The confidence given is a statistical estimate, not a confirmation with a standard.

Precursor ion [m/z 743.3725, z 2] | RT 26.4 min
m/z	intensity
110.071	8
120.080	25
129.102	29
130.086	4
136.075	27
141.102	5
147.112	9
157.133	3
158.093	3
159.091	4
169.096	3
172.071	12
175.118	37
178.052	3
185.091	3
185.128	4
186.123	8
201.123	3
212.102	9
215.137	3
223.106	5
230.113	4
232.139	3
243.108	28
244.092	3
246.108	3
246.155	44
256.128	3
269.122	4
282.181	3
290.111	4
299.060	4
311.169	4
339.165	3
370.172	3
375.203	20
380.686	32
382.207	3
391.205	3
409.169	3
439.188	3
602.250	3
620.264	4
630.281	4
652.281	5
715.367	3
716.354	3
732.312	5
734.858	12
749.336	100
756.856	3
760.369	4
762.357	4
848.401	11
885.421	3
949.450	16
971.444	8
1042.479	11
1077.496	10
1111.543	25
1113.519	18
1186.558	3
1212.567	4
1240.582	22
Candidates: {"GNALAALDRNDEAR": "very likely"}
Error: -1.8 ppm | Matched intensity: 34% | Cleavages seen: 6 of 13 | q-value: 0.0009 | Taxon: Phaeodactylum tricornutum
Assigned peaks:
110.071	8	n/a
120.080	25	n/a
129.102	29	n/a
130.086	4	n/a
136.075	27	n/a
141.102	5	n/a
147.112	9	n/a
157.133	3	n/a
158.093	3	y1-17
159.091	4	n/a
169.096	3	n/a
172.071	12	b2
175.118	37	y1
178.052	3	n/a
185.091	3	n/a
185.128	4	n/a
186.123	8	n/a
201.123	3	n/a
212.102	9	n/a
215.137	3	n/a
223.106	5	n/a
230.113	4	n/a
232.139	3	n/a
243.108	28	b3
244.092	3	n/a
246.108	3	n/a
246.155	44	y2
256.128	3	n/a
269.122	4	n/a
282.181	3	n/a
290.111	4	n/a
299.060	4	n/a
311.169	4	n/a
339.165	3	b4-17
370.172	3	n/a
375.203	20	n/a
380.686	32	n/a
382.207	3	n/a
391.205	3	n/a
409.169	3	n/a
439.188	3	n/a
602.250	3	n/a
620.264	4	n/a
630.281	4	n/a
652.281	5	n/a
715.367	3	n/a
716.354	3	n/a
732.312	5	n/a
734.858	12	precursor-17^2
749.336	100	n/a
756.856	3	n/a
760.369	4	y6
762.357	4	n/a
848.401	11	n/a
885.421	3	n/a
949.450	16	n/a
971.444	8	y8-17
1042.479	11	y9-17
1077.496	10	n/a
1111.543	25	b11
1113.519	18	y10-17
1186.558	3	n/a
1212.567	4	n/a
1240.582	22	b12

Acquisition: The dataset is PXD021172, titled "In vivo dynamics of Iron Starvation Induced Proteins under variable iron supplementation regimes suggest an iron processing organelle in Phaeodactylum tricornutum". Origin (species): Phaeodactylum tricornutum. The sample: material: cells. The enzyme used for digestion was trypsin. Data were collected on Q Exactive Plus.